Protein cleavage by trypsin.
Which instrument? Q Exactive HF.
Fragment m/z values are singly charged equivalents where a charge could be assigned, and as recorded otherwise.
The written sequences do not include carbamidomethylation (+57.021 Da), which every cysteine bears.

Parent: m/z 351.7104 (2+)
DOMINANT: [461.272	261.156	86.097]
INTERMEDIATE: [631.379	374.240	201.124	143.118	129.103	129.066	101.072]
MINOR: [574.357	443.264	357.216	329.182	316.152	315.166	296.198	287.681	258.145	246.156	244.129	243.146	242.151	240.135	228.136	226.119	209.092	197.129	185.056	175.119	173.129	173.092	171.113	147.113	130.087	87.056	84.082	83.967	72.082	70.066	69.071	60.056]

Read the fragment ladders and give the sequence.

The precursor sits at m/z 351.7104 with charge 2+, so the neutral mass is 701.406 Da.

Take water plus a proton (19.018) as the start and read the y series from the C-terminus:
y1 147.113: +128.095 = K
y2 261.156: +114.043 = N
y3 374.240: +113.084 = L/I
y4 461.272: +87.032 = S
y5 574.357: +113.085 = L/I
y6 631.379: +57.022 = G
The last y ion falls 71.03 short of MH+, which corresponds to A

Reading from the N-terminal end, the b series starts at a proton (1.007):
b ion 129.066: +128.059 = maybe Q, or A + G; order not shown
b ion 242.151: +113.085 = L/I
b ion 329.182: +87.031 = S
From: last b ion; to: whole peptide (MH+ - H2O); difference: 355.22 = a gap of unknown composition

The assignment is AGISLNK, and calculation gives its mass as 701.407 Da. The masses do not tell L from I, so that choice is not read from the ladders.

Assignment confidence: 99%
Marked peaks:
m/z 84.082: imm K-NH3
m/z 86.097: imm L/I
m/z 87.056: imm N
m/z 101.072: a(2)
m/z 129.066: b(2)
m/z 129.103: y(1)-H2O
m/z 130.087: y(1)-NH3
m/z 143.118: int GI-CO
m/z 147.113: y(1)
m/z 171.113: int GI
m/z 173.129: int IS-CO
m/z 201.124: int IS
m/z 228.136: int LN
m/z 240.135: int GIS-H2O
m/z 242.151: b(3)
m/z 243.146: y(2)-H2O
m/z 244.129: y(2)-NH3
m/z 258.145: int GIS
m/z 261.156: y(2)
m/z 287.681: y(5)²⁺
m/z 315.166: int SLN
m/z 329.182: b(4)
m/z 357.216: y(3)-NH3
m/z 374.240: y(3)
m/z 443.264: y(4)-H2O
m/z 461.272: y(4)
m/z 574.357: y(5)
m/z 631.379: y(6)